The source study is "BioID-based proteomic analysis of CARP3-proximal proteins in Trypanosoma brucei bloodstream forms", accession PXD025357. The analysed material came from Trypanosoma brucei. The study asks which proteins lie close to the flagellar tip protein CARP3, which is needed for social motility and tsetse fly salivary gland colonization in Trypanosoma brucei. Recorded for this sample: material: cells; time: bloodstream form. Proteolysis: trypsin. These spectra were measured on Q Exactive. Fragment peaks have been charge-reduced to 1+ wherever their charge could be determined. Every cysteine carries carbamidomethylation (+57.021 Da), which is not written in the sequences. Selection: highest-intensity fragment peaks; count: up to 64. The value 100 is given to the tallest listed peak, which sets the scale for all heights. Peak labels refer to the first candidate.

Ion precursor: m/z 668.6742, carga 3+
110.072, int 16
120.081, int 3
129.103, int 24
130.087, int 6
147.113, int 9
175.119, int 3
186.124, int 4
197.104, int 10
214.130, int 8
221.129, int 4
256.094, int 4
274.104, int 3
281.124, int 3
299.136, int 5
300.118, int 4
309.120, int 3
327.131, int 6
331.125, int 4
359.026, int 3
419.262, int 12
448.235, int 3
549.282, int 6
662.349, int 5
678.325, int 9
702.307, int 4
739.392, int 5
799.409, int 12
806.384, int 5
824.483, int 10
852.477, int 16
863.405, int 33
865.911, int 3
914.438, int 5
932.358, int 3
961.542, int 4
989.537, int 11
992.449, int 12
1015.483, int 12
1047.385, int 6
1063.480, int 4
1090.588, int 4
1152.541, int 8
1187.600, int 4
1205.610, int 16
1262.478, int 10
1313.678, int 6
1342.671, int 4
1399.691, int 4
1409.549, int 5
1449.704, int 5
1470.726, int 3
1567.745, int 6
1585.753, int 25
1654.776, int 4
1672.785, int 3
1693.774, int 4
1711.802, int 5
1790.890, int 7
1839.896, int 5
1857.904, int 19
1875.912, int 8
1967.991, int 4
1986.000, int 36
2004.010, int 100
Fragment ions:
m/z 147.113: y1
m/z 419.262: y4
m/z 662.349: y7
m/z 799.409: y8
m/z 914.438: y9
m/z 1015.483: y10
m/z 1152.541: y11
m/z 1449.704: y14
m/z 1790.890: y17
m/z 214.130: b2
m/z 739.392: b7
m/z 852.477: b8
m/z 989.537: b9
m/z 1090.588: b10
m/z 1205.610: b11
m/z 1342.671: b12
m/z 1399.691: b13
m/z 1470.726: b14
m/z 1585.753: b15
m/z 1672.785: b16
m/z 1857.904: b18
m/z 129.103: y1-H2O
m/z 130.087: y1-NH3
m/z 197.104: b2-NH3
m/z 1187.600: b11-H2O
m/z 1567.745: b15-H2O
m/z 1654.776: b16-H2O
m/z 1711.802: b17-H2O
m/z 1839.896: b18-H2O
m/z 824.483: a8
m/z 961.542: a9
m/z 2004.010: precursor
m/z 186.124: GK internal
m/z 256.094: ADS-H2O internal
m/z 274.104: ADS internal
m/z 331.125: GADS internal
m/z 110.072: immonium H
Call: GRPIMPSLHTDHGADSGKK (confidence 0.99)
PTMs: none; Formula: C84H138N28O27S; Precursor error: +0.0 ppm; Matched intensity: 68%; Cleavages seen: 13 of 18; Protein: Cilia- and flagella-associated protein 36 (Tb10.70.1130, Q38B23); Residues: 299-317